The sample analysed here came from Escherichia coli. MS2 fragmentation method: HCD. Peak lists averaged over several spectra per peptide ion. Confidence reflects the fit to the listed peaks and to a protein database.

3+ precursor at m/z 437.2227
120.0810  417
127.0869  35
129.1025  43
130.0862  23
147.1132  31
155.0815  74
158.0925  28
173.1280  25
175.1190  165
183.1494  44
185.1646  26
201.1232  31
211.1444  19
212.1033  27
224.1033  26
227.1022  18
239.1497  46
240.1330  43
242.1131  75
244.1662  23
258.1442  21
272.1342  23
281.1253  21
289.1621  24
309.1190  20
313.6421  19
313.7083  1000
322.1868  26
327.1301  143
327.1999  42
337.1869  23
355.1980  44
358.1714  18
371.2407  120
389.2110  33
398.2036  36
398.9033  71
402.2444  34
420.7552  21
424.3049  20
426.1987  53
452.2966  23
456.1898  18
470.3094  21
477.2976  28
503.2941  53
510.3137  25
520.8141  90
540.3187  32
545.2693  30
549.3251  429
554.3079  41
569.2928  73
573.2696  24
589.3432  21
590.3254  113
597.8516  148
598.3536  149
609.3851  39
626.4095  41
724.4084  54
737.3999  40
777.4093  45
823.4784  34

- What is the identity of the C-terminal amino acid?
  That is arginine (R).

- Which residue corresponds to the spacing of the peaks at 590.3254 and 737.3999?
  The difference is 147.0745, which corresponds to phenylalanine (F), residue mass 147.0684.

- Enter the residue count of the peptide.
  Length: 12 residues.

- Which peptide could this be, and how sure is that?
  PGGDVFFSTLNR, probability 99%

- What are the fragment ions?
  120.0810 immonium F, 175.1190 y1, 327.1301 b4, 590.3254 y5, 155.0815 b2, 569.2928 y10-18^2+, 503.2941 y4, 426.1987 b5, 737.3999 y6, 398.2036 a5, 127.0869 a2, 402.2444 y3, 545.2693 a6, 158.0925 y1-17, 212.1033 b3, 573.2696 b6, 289.1621 y2, 272.1342 y2-17, 309.1190 b4-18

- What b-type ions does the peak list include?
  b2, b3, b4, b5 and b6.

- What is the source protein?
  Ubiquinone biosynthesis O-methyltransferase (ubiG, P17993), residues 151 to 162.

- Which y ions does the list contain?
  y1, y2, y3, y4, y5 and y6.

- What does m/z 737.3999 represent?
  The annotation at m/z 737.3999 is y6, which stands for the last 6 residues (FSTLNR), charge 1+.